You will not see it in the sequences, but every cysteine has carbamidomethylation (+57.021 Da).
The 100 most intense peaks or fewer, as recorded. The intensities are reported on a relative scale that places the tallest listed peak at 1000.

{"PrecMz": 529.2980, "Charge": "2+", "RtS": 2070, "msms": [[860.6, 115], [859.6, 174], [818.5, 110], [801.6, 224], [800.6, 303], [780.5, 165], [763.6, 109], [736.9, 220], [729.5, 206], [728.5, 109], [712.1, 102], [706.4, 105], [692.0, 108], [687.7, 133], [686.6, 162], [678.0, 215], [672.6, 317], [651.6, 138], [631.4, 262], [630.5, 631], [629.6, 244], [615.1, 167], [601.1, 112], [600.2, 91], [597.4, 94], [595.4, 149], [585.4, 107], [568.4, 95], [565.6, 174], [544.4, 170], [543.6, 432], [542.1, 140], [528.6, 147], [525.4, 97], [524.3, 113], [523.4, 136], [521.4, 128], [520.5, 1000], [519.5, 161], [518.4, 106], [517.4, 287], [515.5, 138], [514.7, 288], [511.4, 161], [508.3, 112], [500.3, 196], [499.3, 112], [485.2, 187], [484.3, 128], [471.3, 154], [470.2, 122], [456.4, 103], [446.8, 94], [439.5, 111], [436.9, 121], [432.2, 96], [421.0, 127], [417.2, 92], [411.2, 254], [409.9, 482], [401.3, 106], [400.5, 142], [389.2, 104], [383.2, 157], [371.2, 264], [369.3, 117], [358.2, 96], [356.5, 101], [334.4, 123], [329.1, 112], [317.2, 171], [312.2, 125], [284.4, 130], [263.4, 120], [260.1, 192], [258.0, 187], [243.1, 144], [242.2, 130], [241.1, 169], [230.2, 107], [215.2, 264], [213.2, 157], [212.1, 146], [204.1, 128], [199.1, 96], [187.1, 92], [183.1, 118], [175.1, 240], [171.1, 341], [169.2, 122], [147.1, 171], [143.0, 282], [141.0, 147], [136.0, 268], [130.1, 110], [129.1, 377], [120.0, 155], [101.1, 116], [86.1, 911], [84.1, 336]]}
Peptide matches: {"QEAVIQELK": 0.99}
Modifications: none; Molecular formula: C46H80N12O16; Calculated mass: 1056.5815 Da; Mass error: -0.1 ppm; Matched intensity: 31%; Bond coverage: 7 of 8; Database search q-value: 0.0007; Protein match: Microneme protein MIC10 (MIC10, A0A125YLT9); Position in protein: 110-118; Protein's organism: Toxoplasma gondii; Order not fixed by the main ion series: Q1-E2
Fragment annotation: 86.1 = imm L/I | 101.1 = a1 | 129.1 = y1-H2O | 147.1 = y1 | 230.2 = a2 | 241.1 = b2-NH3 | 260.1 = y2 | 312.2 = b3-NH3 | 329.1 = b3 | 389.2 = y3 | 411.2 = b4-NH3 | 517.4 = y4 | 518.4 = y4 13C | 520.5 = precursor-H2O 2+ | 523.4 = b5-H2O | 630.5 = y5 | 631.4 = y5 13C | 729.5 = y6 | 780.5 = b7-H2O | 800.6 = y7

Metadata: The sample was obtained from Toxoplasma gondii. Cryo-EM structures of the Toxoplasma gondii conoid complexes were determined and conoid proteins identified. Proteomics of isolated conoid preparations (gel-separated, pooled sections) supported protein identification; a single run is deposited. Protein digestion was performed with trypsin. The mass spectrometer was Orbitrap Eclipse. Fragment tolerance: 0.5 m/z.